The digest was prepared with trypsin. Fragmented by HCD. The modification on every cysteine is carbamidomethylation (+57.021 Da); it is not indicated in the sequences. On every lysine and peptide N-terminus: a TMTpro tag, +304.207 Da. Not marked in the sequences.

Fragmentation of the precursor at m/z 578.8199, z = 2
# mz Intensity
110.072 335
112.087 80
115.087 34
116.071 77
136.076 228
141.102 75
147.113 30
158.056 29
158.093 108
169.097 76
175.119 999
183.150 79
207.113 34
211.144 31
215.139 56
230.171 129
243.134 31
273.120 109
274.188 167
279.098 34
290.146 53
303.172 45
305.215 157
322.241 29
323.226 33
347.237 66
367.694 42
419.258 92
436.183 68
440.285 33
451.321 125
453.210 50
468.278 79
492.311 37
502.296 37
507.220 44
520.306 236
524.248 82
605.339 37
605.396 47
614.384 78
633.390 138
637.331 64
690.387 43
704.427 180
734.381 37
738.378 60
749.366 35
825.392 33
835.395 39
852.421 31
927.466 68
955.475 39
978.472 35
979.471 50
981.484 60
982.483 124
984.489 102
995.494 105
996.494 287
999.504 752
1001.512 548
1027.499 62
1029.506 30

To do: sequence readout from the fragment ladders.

For precursor m/z 578.8199 and charge 2+: neutral mass 1155.625 Da.

y ladder, starting at 19.018 for water plus a proton, read from the C-terminus:
y1 175.119: +156.101 = R
y2 290.146: +115.027 = D
y3 453.210: +163.064 = Y
y4 524.248: +71.038 = A
y5 637.331: +113.083 = L/I
y6 738.378: +101.047 = T
From the last y ion up to MH+: 418.25 = N with the terminal +304.21

b series | from N-terminus | start H+ (1.007):
b1 419.258: +418.251 = N with the terminal +304.21
b2 520.306: +101.048 = T
b3 633.390: +113.084 = L/I
b4 704.427: +71.037 = A
Last b ion to MH+ minus water: 434.19 = unidentified residues

For the matched peptide, NTIAYDR, the calculated mass is 1155.621 Da. Caveat: nothing in these steps tells L from I.

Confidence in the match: near certain
Peaks accounted for:
y1	175.119
y2	290.146
y3	453.210
y4	524.248
y5	637.331
y6	738.378
b1	419.258
b2	520.306
b3	633.390
b4	704.427
y1-NH3	158.093
y2-NH3	273.120
y3-NH3	436.183
y4-NH3	507.220
b2-H2O	502.296
a2	492.311
a3	605.396
imm(R-NH3)	112.087
imm(Y)	136.076
tag ion	305.215